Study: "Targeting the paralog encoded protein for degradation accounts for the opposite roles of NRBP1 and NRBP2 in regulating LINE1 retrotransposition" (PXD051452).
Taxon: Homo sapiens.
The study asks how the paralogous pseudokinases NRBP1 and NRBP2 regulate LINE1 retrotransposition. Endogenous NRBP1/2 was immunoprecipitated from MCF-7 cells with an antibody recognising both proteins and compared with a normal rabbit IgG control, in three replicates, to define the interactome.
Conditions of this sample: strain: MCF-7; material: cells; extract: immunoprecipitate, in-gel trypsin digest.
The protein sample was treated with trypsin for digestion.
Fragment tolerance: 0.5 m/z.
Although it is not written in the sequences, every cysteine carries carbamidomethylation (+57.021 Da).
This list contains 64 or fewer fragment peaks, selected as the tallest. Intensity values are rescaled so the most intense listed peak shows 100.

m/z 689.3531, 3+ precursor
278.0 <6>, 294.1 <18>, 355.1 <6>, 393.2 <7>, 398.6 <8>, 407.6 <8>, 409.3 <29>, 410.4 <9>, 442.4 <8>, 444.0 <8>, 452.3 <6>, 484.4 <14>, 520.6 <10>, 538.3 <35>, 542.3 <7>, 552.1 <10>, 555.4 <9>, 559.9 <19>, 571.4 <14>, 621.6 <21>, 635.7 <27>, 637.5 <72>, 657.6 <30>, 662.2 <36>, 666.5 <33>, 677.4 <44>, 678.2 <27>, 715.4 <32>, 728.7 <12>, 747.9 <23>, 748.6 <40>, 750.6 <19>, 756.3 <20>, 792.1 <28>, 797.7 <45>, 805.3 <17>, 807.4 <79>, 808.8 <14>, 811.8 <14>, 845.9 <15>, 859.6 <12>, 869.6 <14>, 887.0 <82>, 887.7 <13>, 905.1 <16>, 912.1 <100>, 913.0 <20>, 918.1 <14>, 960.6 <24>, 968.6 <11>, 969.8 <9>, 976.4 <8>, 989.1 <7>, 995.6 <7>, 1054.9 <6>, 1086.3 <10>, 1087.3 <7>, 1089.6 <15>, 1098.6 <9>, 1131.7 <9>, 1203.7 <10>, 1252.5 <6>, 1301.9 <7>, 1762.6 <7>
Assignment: LKLEAELGNM[Dioxidation]QGLVEDFK (0.90)
PTMs: dioxidation on M10 | Molecular formula: C90H148N22O31S | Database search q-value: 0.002 | Protein match: Keratin, type II cytoskeletal 8 (KRT8, P05787) | Protein positions: 159-176 | Taxon: Homo sapiens | Order not fixed by the main ion series: L1-E4, E6-L7, G8-N9
Marked peaks: {"294.1": "y2", "409.3": "y3", "538.3": "y4", "637.5": "y5", "750.6": "y6", "807.4": "y7", "1098.6": "y9", "635.7": "y11²⁺", "792.1": "y14²⁺", "484.4": "b4", "555.4": "b5", "797.7": "b7", "968.6": "b9", "1131.7": "b10", "715.4": "b13²⁺", "887.0": "b16²⁺", "960.6": "b17²⁺", "1252.5": "y11-NH3", "666.5": "b6-H2O", "621.6": "b11-H2O²⁺", "756.3": "y13²⁺ or b14-H2O²⁺", "410.4": "y3 M+1"}